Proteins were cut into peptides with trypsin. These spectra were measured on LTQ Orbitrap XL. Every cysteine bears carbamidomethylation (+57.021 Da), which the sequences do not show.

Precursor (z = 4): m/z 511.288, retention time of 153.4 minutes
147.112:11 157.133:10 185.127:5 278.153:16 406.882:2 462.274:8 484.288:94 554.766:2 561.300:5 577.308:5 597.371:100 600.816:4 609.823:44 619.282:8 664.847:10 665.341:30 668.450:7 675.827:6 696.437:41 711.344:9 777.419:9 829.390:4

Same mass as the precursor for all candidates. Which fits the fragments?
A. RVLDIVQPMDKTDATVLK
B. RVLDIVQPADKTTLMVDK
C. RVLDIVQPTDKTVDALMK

Pick C, RVLDIVQPTDKTVDALMK. The b and y ions that match come to 7 for A, 7 for B and 11 for C.

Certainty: 0.99
Labelled peaks: 147.11 = y1, 157.13 = int AL-CO, 185.13 = int AL, 278.15 = y2, 406.88 = y11(3+), 462.27 = y4, 484.29 = b4, 561.30 = y10(2+), 577.31 = y5, 597.37 = b5, 600.82 = y11-H2O(2+), 609.82 = y11(2+), 664.85 = y12-H2O(2+), 665.34 = y12-NH3(2+), 668.45 = a6, 696.44 = b6, 777.42 = y7